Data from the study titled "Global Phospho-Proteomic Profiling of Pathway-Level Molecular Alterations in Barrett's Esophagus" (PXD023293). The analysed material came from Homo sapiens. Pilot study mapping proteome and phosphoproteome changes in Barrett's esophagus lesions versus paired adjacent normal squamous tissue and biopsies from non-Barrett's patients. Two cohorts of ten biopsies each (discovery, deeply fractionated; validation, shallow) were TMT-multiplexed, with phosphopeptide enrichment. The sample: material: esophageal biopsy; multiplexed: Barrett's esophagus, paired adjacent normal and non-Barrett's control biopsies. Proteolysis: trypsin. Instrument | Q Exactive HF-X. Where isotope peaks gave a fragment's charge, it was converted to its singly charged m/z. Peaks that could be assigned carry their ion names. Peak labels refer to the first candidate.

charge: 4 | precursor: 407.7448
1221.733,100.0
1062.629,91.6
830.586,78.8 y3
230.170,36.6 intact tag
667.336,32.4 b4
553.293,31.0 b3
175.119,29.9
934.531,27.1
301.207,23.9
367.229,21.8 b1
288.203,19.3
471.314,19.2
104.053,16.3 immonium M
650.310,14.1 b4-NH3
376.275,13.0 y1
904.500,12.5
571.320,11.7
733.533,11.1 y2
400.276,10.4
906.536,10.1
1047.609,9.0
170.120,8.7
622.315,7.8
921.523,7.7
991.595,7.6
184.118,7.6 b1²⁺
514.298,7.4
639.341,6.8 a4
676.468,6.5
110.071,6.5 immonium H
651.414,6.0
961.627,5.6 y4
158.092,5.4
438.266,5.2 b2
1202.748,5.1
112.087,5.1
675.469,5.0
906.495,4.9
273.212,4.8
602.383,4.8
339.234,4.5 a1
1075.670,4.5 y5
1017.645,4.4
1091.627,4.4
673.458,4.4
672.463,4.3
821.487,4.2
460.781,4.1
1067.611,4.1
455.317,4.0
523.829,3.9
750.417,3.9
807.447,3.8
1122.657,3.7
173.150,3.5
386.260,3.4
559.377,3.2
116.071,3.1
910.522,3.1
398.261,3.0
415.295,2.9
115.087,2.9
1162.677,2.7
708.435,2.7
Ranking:
1) (tmt)-HADNMPK(tmt)K(tmt) | 0.99
Modifications: a TMT 6/10/11-plex tag on the N-terminus, a TMT 6/10/11-plex tag on K7 and a TMT 6/10/11-plex tag on K8
Elemental formula: C63[13C]12H125N16[15N]3O18S
Error: +1.0 ppm
Matched intensity: 36%
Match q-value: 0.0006
Source protein: Nck-associated protein 1 (NCKAP1, Q9Y2A7)
Position in protein: 388-395
Taxon: Homo sapiens
Precursor neutral mass: 1626.950 Da
Order not shown by the fragments: none